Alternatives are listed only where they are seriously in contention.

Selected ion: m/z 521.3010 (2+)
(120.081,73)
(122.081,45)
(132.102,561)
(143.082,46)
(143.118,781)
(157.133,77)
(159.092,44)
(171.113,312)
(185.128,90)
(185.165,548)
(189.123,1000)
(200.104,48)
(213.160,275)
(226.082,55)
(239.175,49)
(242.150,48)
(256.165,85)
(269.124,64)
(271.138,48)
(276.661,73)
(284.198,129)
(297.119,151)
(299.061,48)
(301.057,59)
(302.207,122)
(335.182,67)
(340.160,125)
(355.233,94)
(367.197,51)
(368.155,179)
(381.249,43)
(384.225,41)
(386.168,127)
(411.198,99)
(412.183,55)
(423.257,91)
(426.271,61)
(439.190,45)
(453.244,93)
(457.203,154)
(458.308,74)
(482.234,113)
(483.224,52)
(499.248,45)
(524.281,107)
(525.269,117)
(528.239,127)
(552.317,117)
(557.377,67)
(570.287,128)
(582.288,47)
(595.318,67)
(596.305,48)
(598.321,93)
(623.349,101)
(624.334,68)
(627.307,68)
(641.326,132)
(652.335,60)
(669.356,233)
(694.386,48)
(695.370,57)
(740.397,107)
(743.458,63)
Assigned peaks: 132.102: y1, 171.113: y2-H2O, 185.165: a2, 189.123: y2, 213.160: b2, 242.150: int. VAA, 256.165: int. AAL, 271.138: int. QAA, 284.198: b3, 302.207: y3, 355.233: b4, 384.225: int. QAAL, 386.168: int. AAS[+27.9949]Q, 598.321: b6, 652.335: b7-NH3, 669.356: b7, 740.397: b8
Possible peptides:
1. LVAAS[+27.9949]QAALGL [85%]
2. anything else [15%]
Chemical formula: C46H80N12O15 | Theoretical neutral mass: 1040.5866 Da | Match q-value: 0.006 | From protein: Albumin (ALB, P02768) | Protein positions: 599-609 | Taxon: Homo sapiens | Measured neutral mass: 1040.587 Da

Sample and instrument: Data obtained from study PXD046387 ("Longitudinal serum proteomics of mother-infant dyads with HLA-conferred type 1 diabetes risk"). Taxon: Homo sapiens. Sample conditions: material: cord blood serum; clinical group: HLA-conferred type 1 diabetes risk; time: birth. Digestion was done with trypsin. Note that the data were acquired on Q Exactive HF with HCD fragmentation.